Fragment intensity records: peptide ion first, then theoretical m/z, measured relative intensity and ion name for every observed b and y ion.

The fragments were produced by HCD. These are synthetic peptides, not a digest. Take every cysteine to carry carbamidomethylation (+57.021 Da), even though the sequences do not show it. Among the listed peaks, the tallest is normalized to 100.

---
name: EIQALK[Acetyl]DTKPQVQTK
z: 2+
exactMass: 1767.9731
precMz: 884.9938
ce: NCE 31
mass: [700.399, 1214.674, 442.230, 1044.568, 371.193, 929.541, 1327.758, 1398.795, 699.901, 248.160, 555.314, 475.287, 763.930, 664.383, 1393.769, 376.219, 828.494, 147.113]
intensity: [100, 80, 57, 53, 43, 38, 37, 34, 31, 25, 12, 10, 10, 9, 9, 8, 8, 5]
ion: ["y(6)", "y(10)", "b(4)", "y(9)", "b(3)", "y(8)", "y(11)", "y(12)", "y(12)^2", "y(2)", "b(5)", "y(4)", "y(13)^2", "y(11)^2", "b(12)", "y(3)", "y(7)", "y(1)"]

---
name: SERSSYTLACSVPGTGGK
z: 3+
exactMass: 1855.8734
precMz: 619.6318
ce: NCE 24
mass: [516.278, 862.409, 702.378, 498.243, 995.479, 811.358, 924.442, 462.725, 933.446, 431.708, 615.346, 578.259, 258.642, 467.227, 710.310, 147.113, 406.183, 261.156, 621.775, 419.225, 523.769, 547.247, 574.292, 1242.542, 204.134, 217.082, 748.346, 855.891, 1046.530, 1341.610]
intensity: [100, 44, 41, 28, 24, 23, 22, 20, 19, 18, 16, 10, 8, 7, 6, 5, 5, 4, 4, 3, 3, 3, 3, 3, 2, 2, 2, 2, 2, 1]
ion: ["y(6)", "y(9)", "y(8)", "b(9)^2", "b(9)", "b(7)", "b(8)", "b(8)^2", "y(10)", "y(9)^2", "y(7)", "b(10)^2", "y(6)^2", "y(10)^2", "b(6)", "y(1)", "b(7)^2", "y(3)", "b(11)^2", "y(5)", "y(11)^2", "b(5)", "y(12)^2", "b(11)", "y(2)", "b(2)", "b(14)^2", "b(17)^2", "y(11)", "b(12)"]

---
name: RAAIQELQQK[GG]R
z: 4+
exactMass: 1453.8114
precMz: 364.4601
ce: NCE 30
mass: [299.183, 412.267, 545.315, 673.374, 175.119, 417.257, 228.146, 540.325, 669.368, 786.458, 393.733, 337.191, 270.666]
intensity: [100, 40, 34, 23, 18, 15, 11, 8, 7, 7, 5, 2, 1]
ion: ["b(3)", "b(4)", "y(3)", "y(4)", "y(1)", "y(2)", "b(2)", "b(5)", "b(6)", "y(5)", "y(5)^2", "y(4)^2", "b(5)^2"]

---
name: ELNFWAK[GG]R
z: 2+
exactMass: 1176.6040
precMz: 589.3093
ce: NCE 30
mass: [674.373, 488.294, 935.485, 821.442, 357.177, 417.257, 175.119, 243.134, 411.224, 468.246, 504.245, 337.690, 524.788, 761.362]
intensity: [100, 70, 53, 47, 17, 17, 16, 14, 6, 5, 4, 3, 3, 1]
ion: ["y(4)", "y(3)", "y(6)", "y(5)", "b(3)", "y(2)", "y(1)", "b(2)", "y(5)^2", "y(6)^2", "b(4)", "y(4)^2", "y(7)^2", "b(6)"]

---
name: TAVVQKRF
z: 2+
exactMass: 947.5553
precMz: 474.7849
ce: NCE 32
mass: [677.409, 776.478, 173.092, 578.341, 388.742, 272.160, 424.261, 450.282, 166.086, 339.208, 847.515, 322.187, 289.674, 371.229, 392.245]
intensity: [100, 68, 65, 63, 39, 25, 17, 17, 16, 16, 9, 6, 3, 3, 2]
ion: ["y(5)", "y(6)", "b(2)", "y(4)", "y(6)^2", "b(3)", "y(7)^2", "y(3)", "y(1)", "y(5)^2", "y(7)", "y(2)", "y(4)^2", "b(4)", "b(7)^2"]

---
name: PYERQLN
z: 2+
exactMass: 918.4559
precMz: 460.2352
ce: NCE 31
mass: [822.410, 659.347, 133.061, 337.666, 674.326, 546.267, 530.305, 787.410, 261.123]
intensity: [100, 50, 19, 15, 15, 11, 9, 8, 7]
ion: ["y(6)", "y(5)", "y(1)", "b(5)^2", "b(5)", "b(4)", "y(4)", "b(6)", "b(2)"]

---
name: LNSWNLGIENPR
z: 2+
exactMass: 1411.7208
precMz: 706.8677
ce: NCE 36
mass: [685.363, 912.490, 798.447, 228.134, 1185.601, 272.172, 515.257, 386.215, 1098.569, 315.166, 175.119, 628.341, 1299.644, 501.246, 615.289, 650.326]
intensity: [100, 72, 43, 30, 23, 21, 18, 17, 17, 14, 10, 10, 4, 2, 1, 1]
ion: ["y(6)", "y(8)", "y(7)", "b(2)", "y(10)", "y(2)", "y(4)", "y(3)", "y(9)", "b(3)", "y(1)", "y(5)", "y(11)", "b(4)", "b(5)", "y(11)^2"]

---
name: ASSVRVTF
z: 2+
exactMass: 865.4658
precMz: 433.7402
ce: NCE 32
mass: [708.404, 166.086, 795.436, 621.372, 522.303, 159.076, 501.278, 267.134, 701.394, 600.346]
intensity: [100, 63, 41, 26, 23, 22, 11, 8, 7, 4]
ion: ["y(6)", "y(1)", "y(7)", "y(5)", "y(4)", "b(2)", "b(5)", "y(2)", "b(7)", "b(6)"]

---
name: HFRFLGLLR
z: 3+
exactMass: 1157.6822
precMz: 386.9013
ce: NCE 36
mass: [511.319, 175.119, 458.309, 718.461, 221.121, 571.393, 288.203, 285.135, 379.708, 758.410, 401.287, 437.785, 441.236]
intensity: [100, 97, 97, 60, 37, 37, 27, 20, 20, 20, 13, 13, 7]
ion: ["y(8)^2", "y(1)", "y(4)", "y(6)", "b(3)^2", "y(5)", "y(2)", "b(2)", "b(6)^2", "b(6)", "y(3)", "y(7)^2", "b(3)"]

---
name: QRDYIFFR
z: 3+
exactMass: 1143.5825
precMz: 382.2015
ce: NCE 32
mass: [469.256, 400.194, 563.257, 322.187, 175.119, 582.340, 285.167, 676.341]
intensity: [100, 65, 54, 40, 34, 6, 5, 5]
ion: ["y(3)", "b(3)", "b(4)", "y(2)", "y(1)", "y(4)", "b(2)", "b(5)"]

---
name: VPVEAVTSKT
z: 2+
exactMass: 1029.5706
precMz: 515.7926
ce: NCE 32
mass: [466.258, 197.128, 735.388, 834.457, 931.509, 496.277, 120.066, 606.346, 436.240, 248.160, 335.193, 535.309, 296.197, 595.345, 425.239, 456.263]
intensity: [100, 63, 62, 48, 30, 28, 27, 24, 20, 14, 14, 11, 10, 8, 7, 4]
ion: ["y(9)^2", "b(2)", "y(7)", "y(8)", "y(9)", "b(5)", "y(1)", "y(6)", "y(4)", "y(2)", "y(3)", "y(5)", "b(3)", "b(6)", "b(4)", "b(9)^2"]

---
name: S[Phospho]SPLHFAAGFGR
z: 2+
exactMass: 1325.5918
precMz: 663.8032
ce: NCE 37
mass: [725.373, 578.305, 862.432, 975.516, 431.720, 507.267, 436.230, 175.119, 536.788, 1072.569, 232.140, 488.262, 379.209, 580.304]
intensity: [100, 62, 46, 36, 28, 17, 10, 8, 8, 4, 3, 3, 2, 2]
ion: ["y(7)", "y(6)", "y(8)", "y(9)", "y(8)^2", "y(5)", "y(4)", "y(1)", "y(10)^2", "y(10)", "y(2)", "y(9)^2", "y(3)", "y(11)^2"]

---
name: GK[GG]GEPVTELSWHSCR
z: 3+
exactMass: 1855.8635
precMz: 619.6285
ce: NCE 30
mass: [686.327, 779.359, 832.352, 559.241, 1175.526, 300.167, 422.182, 945.436, 745.320, 486.231, 588.267, 1074.479, 750.849, 912.442, 175.119, 357.188, 416.680, 280.124, 373.164, 473.222, 637.801, 682.352, 1274.595, 335.150]
intensity: [100, 61, 27, 22, 17, 16, 14, 14, 13, 11, 11, 10, 6, 6, 4, 4, 4, 3, 3, 3, 3, 3, 3, 2]
ion: ["y(11)^2", "y(13)^2", "y(6)", "y(4)", "y(9)", "b(2)", "y(3)", "y(7)", "y(5)", "b(4)", "y(9)^2", "y(8)", "y(12)^2", "b(8)", "y(1)", "b(3)", "y(6)^2", "y(4)^2", "y(5)^2", "y(7)^2", "y(10)^2", "b(6)", "y(10)", "y(2)"]